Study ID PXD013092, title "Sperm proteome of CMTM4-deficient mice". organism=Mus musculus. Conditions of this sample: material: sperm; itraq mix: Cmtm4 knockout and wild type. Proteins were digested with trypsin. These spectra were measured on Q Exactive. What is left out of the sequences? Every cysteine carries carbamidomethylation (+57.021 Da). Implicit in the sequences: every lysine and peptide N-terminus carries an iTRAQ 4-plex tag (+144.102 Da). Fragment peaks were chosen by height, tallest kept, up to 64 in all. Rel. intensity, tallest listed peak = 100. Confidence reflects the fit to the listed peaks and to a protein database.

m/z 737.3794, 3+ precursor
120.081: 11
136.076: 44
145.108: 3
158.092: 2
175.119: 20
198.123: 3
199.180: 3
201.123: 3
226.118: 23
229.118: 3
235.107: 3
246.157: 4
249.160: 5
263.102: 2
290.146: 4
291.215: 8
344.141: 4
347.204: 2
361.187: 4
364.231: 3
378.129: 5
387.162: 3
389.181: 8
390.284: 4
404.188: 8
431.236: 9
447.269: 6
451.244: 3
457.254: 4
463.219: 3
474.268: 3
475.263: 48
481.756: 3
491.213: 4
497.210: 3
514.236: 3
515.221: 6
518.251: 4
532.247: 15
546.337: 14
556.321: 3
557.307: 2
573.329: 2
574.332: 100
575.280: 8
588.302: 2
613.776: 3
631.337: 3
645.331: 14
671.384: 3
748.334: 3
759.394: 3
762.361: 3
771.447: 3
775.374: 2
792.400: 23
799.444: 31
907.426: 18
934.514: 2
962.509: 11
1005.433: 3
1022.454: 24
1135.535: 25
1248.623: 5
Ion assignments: y(1) +R at 175.119; y(2) +D at 290.146; y(3) +N at 404.188; y(4) +Q at 532.247; y(5) +I at 645.331; y(6) +F at 792.400; y(7) +D at 907.426; y(8) +D at 1022.454; y(9) +L at 1135.535; y(10) +I at 1248.623; b(1) +T at 246.157; b(2) +T at 347.204; b(3) +Q at 475.263; b(4) +V at 574.332; b(5) +P at 671.384; b(6) +Q at 799.444; b(7) +Y at 962.509; y(1)-NH3 at 158.092; y(3)-NH3 at 387.162; y(4)-H2O at 514.236; y(4)-NH3 at 515.221; y(6)-NH3 at 775.374; y(8)-NH3 at 1005.433; b(3)-H2O at 457.254; b(4)-H2O at 556.321; b(4)-NH3 at 557.307; a(3) at 447.269; a(4) at 546.337; a(6) at 771.447; a(7) at 934.514; int PQ-CO at 198.123; int LD-CO at 201.123; int PQ at 226.118; int LD at 229.118; int DF-CO at 235.107; int DF at 263.102; int DDF at 378.129; int PQY at 389.181; int LDDF at 491.213; immonium F at 120.081; immonium Y at 136.076; whole tag at 145.108
Peptide call: TTQVPQYILDDFIQNDR, almost certain
Molecular formula: C95[13C]3H152N25[15N]O32
Error: +1.2 ppm
Matched intensity: 86%
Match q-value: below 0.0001
Precursor neutral mass: 2209.116 Da
Residues whose order the peaks leave open: none